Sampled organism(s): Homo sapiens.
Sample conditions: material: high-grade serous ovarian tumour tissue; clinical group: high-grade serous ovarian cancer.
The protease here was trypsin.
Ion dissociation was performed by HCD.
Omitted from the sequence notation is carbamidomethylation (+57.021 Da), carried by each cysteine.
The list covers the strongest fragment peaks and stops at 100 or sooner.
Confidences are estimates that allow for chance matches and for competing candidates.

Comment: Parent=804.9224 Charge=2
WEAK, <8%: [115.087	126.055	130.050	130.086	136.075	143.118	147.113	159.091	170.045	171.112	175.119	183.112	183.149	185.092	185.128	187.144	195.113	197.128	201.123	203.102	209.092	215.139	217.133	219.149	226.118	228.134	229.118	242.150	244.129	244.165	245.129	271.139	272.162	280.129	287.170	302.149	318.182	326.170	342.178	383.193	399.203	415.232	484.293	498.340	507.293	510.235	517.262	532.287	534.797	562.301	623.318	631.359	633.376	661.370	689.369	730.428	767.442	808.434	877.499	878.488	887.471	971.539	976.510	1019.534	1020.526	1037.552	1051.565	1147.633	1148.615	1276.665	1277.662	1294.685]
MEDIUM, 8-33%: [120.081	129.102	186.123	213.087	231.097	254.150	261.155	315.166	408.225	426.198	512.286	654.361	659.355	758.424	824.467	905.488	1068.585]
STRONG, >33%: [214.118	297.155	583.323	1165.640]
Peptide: (carb)-GITEPPFGIFVFNK
Match confidence: secure
Close rivals: none in contention
Modified residues: carbamylation on the N-terminus
Formula: C78H113N17O20
Calculated monoisotopic mass: 1607.8348 Da
Error: -2.8 ppm
Matched intensity: 75%
Protein match: Desmoglein-2 (DSG2, Q14126)
Taxon: Homo sapiens
Neutral mass: 1607.830 Da
Matched peaks: Imm-F (120.081) | y1-18 (129.102) | y1-17 (130.086) | internal GI-28 (143.118) | y1 (147.113) | internal GI (171.112) | a2 (186.123) | internal IT-28 (187.144) | internal PP (195.113) | internal IT-18 (197.128) | internal TE-28 (203.102) | internal TE-18 (213.087) | b2 (214.118) | internal IT (215.139) | internal PF-28 (217.133) | internal TE (231.097) | y2-17 (244.129) | internal PF (245.129) | y2 (261.155) | a3 (287.170) | b3-18 (297.155) | internal PFG (302.149) | b3 (315.166) | internal FGI (318.182) | internal PPFG (399.203) | y3 (408.225) | internal PFGI (415.232) | b4-18 (426.198) | y4 (507.293) | internal PPFGI (512.286) | y9^2 (534.797) | internal PFGIF (562.301) | y10^2 (583.323) | y5 (654.361) | internal PPFGIF (659.355) | internal PFGIFV (661.370) | y12-18^2 (689.369) | y6 (767.442) | y7 (824.467) | y8 (971.539) | y9-17 (1051.565) | y9 (1068.585) | y10-17 (1148.615) | y10 (1165.640) | y11-18 (1276.665) | y11-17 (1277.662) | y11 (1294.685)